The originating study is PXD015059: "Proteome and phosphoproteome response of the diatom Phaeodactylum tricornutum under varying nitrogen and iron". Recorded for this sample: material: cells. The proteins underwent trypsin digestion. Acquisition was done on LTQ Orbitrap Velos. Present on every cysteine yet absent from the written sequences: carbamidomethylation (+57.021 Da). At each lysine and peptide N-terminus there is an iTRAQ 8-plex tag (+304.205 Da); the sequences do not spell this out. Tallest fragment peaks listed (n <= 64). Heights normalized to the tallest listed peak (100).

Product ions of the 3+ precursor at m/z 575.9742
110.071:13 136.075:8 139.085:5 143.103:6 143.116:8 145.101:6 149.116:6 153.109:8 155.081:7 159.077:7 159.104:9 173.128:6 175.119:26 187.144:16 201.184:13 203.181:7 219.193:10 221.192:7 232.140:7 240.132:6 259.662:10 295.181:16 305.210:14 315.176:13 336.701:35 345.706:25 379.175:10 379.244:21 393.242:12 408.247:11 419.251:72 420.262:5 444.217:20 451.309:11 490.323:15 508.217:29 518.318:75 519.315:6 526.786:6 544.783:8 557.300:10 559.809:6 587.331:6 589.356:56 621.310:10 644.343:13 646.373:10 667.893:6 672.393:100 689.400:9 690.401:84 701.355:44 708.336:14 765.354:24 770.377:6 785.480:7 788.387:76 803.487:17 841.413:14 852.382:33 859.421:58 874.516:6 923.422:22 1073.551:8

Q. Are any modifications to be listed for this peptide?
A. Yes, it carries oxidation on M12.

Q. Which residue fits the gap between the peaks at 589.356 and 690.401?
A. Observed 101.045, residue mass 101.048, matched to threonine (T).

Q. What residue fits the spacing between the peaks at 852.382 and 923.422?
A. Here the gap is 71.040, a match for alanine (A) with its residue mass of 71.037.

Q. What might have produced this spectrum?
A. {"NVATIASGSIEM[Oxidation]GR": 0.99}

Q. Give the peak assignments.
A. 159.077 (int. AS), 175.119 (y1), 232.140 (y2), 305.210 (intact tag), 315.176 (y3-CH4SO), 379.175 (y3), 419.251 (b1), 444.217 (y4-CH4SO), 490.323 (a2), 508.217 (y4), 518.318 (b2), 557.300 (y5-CH4SO), 589.356 (b3), 621.310 (y5), 672.393 (b4-H2O), 690.401 (b4), 701.355 (y7-CH4SO), 708.336 (y6), 765.354 (y7), 785.480 (b5-H2O), 788.387 (y8-CH4SO), 803.487 (b5), 852.382 (y8), 859.421 (y9-CH4SO), 874.516 (b6), 923.422 (y9), 1073.551 (y11-CH4SO)